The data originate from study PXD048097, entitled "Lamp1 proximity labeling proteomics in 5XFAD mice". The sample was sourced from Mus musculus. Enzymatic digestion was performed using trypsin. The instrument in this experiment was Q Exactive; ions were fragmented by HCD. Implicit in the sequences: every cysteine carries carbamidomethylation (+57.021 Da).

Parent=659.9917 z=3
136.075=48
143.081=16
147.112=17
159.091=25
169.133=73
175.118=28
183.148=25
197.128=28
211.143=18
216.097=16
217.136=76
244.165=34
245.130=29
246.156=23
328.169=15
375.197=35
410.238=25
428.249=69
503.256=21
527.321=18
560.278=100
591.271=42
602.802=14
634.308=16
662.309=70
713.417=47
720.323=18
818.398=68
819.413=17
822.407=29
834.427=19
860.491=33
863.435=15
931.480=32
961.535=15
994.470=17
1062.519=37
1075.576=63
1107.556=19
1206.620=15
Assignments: y1 = 147.112, y5 = 375.197, y7 = 591.271, y8 = 662.309, y9 = 818.398, y10 = 931.480, y11 = 1062.519, b2 = 143.081, b7 = 720.323, internal-PVM = 328.169, internal-IK(fo)AS = 428.249, imm Y = 136.075
ID: AAEEVGYPVMIK(fo)ASEGGGGK
Posterior probability: 40%